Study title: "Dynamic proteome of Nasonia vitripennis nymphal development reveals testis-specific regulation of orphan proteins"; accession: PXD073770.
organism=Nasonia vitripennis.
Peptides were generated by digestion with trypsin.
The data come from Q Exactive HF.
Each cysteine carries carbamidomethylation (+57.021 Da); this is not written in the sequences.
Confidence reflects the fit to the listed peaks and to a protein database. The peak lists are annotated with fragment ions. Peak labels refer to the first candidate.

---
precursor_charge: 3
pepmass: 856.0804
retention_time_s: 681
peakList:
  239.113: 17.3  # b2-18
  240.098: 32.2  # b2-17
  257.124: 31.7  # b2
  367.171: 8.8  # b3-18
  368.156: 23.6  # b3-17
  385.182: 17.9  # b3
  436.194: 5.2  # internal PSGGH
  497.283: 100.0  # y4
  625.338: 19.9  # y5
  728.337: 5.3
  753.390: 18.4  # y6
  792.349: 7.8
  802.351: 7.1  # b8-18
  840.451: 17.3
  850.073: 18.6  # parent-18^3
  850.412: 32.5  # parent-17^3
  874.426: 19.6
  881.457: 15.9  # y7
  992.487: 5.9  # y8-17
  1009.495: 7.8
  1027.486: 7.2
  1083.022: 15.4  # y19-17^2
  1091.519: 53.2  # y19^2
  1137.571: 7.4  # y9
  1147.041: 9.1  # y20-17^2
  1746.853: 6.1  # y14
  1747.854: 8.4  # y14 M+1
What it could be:
#1 QQQPSGGHPQQQQQQQQQPPQR (confidence 90%)
Calculated monoisotopic mass: 2565.2181 Da
Precursor error: +0.5 ppm
Bonds covered: 8 of 21
Neutral mass: 2565.219 Da
Stretches of unproven order: P4-H8, P9-Q13, P19-R22